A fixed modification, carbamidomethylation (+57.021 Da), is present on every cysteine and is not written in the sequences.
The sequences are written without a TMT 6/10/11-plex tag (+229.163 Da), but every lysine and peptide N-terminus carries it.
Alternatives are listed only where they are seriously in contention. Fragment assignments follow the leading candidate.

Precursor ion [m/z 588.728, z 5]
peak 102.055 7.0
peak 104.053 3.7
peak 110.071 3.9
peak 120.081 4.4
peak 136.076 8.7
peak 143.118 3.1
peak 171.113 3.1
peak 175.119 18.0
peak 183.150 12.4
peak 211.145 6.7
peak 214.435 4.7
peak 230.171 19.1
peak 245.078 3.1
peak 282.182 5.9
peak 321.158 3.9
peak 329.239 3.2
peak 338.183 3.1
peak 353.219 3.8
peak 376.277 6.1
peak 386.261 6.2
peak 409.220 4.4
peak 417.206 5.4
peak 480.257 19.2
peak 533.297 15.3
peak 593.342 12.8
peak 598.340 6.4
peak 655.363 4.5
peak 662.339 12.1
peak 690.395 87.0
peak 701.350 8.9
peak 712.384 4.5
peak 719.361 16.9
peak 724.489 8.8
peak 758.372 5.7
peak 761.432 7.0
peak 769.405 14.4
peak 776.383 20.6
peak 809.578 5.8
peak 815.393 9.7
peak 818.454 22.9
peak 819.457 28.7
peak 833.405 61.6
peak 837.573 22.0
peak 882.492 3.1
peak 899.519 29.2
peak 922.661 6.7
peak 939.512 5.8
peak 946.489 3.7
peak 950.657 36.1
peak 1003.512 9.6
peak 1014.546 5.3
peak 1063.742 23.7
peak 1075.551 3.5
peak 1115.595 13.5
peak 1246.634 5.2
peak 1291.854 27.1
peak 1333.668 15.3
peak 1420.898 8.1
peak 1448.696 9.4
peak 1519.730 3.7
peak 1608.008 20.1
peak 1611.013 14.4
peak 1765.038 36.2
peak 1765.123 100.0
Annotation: 175.119 = y1 +R, 899.519 = y8, 1014.546 = y9 +D, 1115.595 = y10 +T, 1246.634 = y11 +M, 1333.668 = y12 +S, 1448.696 = y13 +D, 1519.730 = y14 +A, 724.489 = b2 +HK, 837.573 = b3 +I, 950.657 = b4 +I, 1063.742 = b5 +I, 1291.854 = b7 +LD, 1420.898 = b8 +E, 882.492 = y8-NH3, 809.578 = a3, 922.661 = a4, 102.055 = E immonium, 104.053 = M immonium, 110.071 = H immonium, 230.171 = whole tag
Plausible peptides:
1. HKIIILDEADSMTDGAQQALRR (99%)
Modifications: only the fixed ones
Monoisotopic mass: 2938.6064 Da
Source protein: Replication factor C subunit 2 (RFC2, P35250)

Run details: The specimen is from Homo sapiens. Recorded for this sample: strain: iPSC line with NKX2-1 GFP and SFTPC tdTomato reporters; material: iPSC-derived alveolar epithelial type 2 cells; genotype: doxycycline-inducible KRAS G12D in AAVS1; extract: whole proteome; tmt mix: doxycycline vs vehicle. Proteins were subjected to digestion with trypsin. Data were collected on Q Exactive HF-X. Note that fragments of known charge are reported as if singly charged.